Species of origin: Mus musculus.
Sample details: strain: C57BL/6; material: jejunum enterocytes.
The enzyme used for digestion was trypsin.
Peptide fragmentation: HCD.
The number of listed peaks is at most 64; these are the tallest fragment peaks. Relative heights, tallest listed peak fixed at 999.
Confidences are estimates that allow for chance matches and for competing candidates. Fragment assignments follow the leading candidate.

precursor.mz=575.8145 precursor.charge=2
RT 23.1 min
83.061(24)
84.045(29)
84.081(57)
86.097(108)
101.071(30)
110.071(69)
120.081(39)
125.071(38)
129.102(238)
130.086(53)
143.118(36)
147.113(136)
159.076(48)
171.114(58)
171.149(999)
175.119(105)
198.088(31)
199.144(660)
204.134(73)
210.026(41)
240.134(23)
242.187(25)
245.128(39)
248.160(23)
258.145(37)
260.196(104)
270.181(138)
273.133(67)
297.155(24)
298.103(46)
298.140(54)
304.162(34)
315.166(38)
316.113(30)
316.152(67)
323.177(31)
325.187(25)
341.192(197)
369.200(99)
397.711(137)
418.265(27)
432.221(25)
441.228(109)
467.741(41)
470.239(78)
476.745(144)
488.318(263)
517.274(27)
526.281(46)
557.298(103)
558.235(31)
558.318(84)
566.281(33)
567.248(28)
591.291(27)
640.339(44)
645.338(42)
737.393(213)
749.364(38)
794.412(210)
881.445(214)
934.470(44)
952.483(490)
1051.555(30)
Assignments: 84.045 = imm(E-H2O), 84.081 = imm(K-NH3), 86.097 = imm(L/I), 110.071 = imm(H), 129.102 = y1-H2O, 130.086 = y1-NH3, 143.118 = int. VA-CO, 147.113 = y1, 159.076 = int. AS, 171.114 = int. VA, 171.149 = a2, 199.144 = b2, 204.134 = y2, 240.134 = int. VAS-H2O, 242.187 = a3, 258.145 = int. VAS, 270.181 = b3, 315.166 = int. VASG, 325.187 = int. GPGL, 341.192 = y3, 369.200 = y7^2, 397.711 = y8^2, 432.221 = y9-H2O^2, 441.228 = y9^2, 467.741 = y10-H2O^2, 470.239 = y4, 476.745 = y10^2, 517.274 = y11-H2O^2, 526.281 = y11^2, 591.291 = int. PGLEHG, 640.339 = y6, 737.393 = y7, 794.412 = y8, 881.445 = y9, 934.470 = y10-H2O, 952.483 = y10, 1051.555 = y11
Match: VVASGPGLEHGK (99%)
Modified residues: none; Precursor error: +0.2 ppm; Backbone bonds with an ion: 10 of 11; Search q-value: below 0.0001; Protein: Filamin-B (Flnb, Q80X90); Species: Mus musculus; Order not fixed by the main ion series: G7-L8